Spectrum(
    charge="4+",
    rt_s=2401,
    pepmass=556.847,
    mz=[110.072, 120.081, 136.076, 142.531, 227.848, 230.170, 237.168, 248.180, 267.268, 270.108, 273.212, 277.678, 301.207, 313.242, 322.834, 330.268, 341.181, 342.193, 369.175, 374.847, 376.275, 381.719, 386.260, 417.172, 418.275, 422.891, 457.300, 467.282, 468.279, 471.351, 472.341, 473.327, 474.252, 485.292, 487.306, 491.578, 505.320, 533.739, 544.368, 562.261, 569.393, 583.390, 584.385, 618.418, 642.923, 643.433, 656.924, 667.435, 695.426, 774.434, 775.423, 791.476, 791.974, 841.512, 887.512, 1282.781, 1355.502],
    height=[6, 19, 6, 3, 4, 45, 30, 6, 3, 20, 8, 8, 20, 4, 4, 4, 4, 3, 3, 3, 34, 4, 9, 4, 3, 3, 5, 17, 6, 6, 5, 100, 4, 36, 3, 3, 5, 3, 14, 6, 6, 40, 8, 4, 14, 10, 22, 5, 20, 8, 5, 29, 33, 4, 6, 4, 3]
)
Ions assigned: immonium F 120.081, tag ion 230.170, y2(2+) 237.168, internal PGD 270.108, a1 273.212, b1 301.207, internal PGDV 369.175, y1 376.275, a3 457.300, b3-H2O 467.282, internal IK[TMT6plex] 471.351, y2 473.327, b3 485.292, y3 544.368, b7(2+) 583.390, internal IK[TMT6plex]F 618.418, y4 643.433, b8(2+) 656.924, a5 667.435, b5 695.426, b11(2+) 791.476, b11(2+) M+1 791.974
Putative IDs:
- [TMT6plex]-APSPIIK[TMT6plex]FPGDVAPK[TMT6plex] 99%
Monoisotopic mass: 2223.3600 Da | Cleavages seen: 9 of 14 | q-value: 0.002 | From protein: 72 kDa type IV collagenase (MMP2, P08253) | Observed mass: 2223.359 Da

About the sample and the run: Species of origin: Homo sapiens. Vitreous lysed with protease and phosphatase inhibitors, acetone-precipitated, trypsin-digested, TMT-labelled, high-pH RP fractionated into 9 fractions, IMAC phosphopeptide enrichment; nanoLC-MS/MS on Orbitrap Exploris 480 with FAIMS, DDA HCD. The sample: material: vitreous humor. The protease used was trypsin. For these measurements the instrument was Orbitrap Exploris 480 and fragmentation was done by HCD.